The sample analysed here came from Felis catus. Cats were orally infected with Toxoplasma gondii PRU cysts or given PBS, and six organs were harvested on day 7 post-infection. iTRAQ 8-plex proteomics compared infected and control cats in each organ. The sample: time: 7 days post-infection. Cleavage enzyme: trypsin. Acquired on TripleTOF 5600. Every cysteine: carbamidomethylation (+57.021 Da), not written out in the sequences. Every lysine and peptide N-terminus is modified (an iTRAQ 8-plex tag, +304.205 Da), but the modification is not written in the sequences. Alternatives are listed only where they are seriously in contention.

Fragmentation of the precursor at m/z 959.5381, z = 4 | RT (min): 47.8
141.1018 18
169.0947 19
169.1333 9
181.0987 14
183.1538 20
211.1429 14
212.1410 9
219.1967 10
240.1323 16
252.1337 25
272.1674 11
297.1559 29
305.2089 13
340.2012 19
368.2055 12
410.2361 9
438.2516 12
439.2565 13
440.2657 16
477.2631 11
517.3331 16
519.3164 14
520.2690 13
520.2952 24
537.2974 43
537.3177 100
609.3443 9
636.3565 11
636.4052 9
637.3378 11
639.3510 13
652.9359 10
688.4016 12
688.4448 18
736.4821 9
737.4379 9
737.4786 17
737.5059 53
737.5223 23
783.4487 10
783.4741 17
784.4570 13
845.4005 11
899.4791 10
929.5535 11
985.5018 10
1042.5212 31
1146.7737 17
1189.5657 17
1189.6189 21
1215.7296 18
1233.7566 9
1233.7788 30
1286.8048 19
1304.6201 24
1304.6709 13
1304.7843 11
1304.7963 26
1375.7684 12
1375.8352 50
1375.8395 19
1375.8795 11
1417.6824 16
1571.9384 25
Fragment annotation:
internal PAA	240.1323
y2+	272.1674
internal PAAG	297.1559
intact tag	305.2089
internal PAAGL	410.2361
y4+	440.2657
b5++	517.3331
y5-NH3+	520.2952
y5+	537.3177
b1+	737.5059
y7+	783.4487
y9+	985.5018
y10+	1042.5212
y11+	1189.6189
b7+	1233.7788
b8-H2O+	1286.8048
y12+	1304.6201
b8+	1304.7963
b9+	1375.8395
y13+	1417.6824
b11+	1571.9384
Peptide: KPAAGLSAAPVPTAPAAGAPLLDFGSDFVPPAPR
Probability: 0.90
Modifications: only the fixed ones; Monoisotopic mass: 3834.1294 Da; Precursor error: -1.6 ppm; Intensity explained: 44%; Cleavages seen: 15 of 33; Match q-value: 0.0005; Protein's organism: Felis catus; Precursor neutral mass: 3834.123 Da; Stretches of unproven order: P2-G5, L6-S7, P10-V11, P12-L21, S26-D27, F28-V29, P31-A32, P33-R34